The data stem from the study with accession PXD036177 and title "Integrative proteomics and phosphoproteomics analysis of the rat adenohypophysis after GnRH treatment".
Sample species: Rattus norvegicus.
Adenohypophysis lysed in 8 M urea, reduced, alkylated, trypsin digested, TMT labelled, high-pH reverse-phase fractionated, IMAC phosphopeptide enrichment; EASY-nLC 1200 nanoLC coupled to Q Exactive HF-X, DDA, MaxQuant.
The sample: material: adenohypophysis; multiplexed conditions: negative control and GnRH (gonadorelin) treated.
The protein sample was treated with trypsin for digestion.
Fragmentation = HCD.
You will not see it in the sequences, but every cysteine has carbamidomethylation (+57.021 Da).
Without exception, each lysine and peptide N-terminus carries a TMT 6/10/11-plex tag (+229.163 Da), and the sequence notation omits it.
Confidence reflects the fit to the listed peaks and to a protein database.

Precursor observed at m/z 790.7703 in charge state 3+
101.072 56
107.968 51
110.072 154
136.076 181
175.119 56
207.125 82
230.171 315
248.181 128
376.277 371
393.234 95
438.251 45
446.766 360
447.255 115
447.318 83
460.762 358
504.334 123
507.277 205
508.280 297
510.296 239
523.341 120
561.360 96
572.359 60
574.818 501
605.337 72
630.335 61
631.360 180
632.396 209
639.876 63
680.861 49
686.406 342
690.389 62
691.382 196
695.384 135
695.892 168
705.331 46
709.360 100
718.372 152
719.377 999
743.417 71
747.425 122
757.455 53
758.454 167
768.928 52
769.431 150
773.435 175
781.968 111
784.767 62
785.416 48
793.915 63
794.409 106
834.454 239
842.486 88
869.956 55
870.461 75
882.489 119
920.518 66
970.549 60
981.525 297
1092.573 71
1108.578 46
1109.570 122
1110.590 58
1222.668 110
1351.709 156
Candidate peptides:
1. QLTNPHVELQFSDANAK [highly likely, 95%]
Monoisotopic mass: 2369.2745 Da | Mass error: +6.1 ppm | Cleavages seen: 13 of 16 | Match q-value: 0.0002 | Source protein: 1-phosphatidylinositol 3-phosphate 5-kinase (Pikfyve, A0A8I5YBG1) | Organism: Rattus norvegicus | Measured neutral mass: 2369.289 Da | Order taken from the database: Q1-T3, P5-H6
Peak assignments: 101.07 is Imm-Q; 110.07 is Imm-H; 230.17 is intact tag; 376.28 is y1+; 447.32 is y2+; 460.76 is b6++; 510.30 is b7++; 561.36 is y3+; 572.36 is b3+; 574.82 is b8++; 631.36 is b9++; 632.40 is y4+; 686.41 is b4+; 695.38 is b10++; 695.89 is b10++ 13C; 747.43 is y5+; 768.93 is b11++; 784.77 is parent-H2O+++; 785.42 is y12-H2O++; 834.45 is y6+; 869.96 is b13++; 870.46 is b13++ 13C; 920.52 is b6+; 981.53 is y7+; 1109.57 is y8+; 1222.67 is y9+; 1351.71 is y10+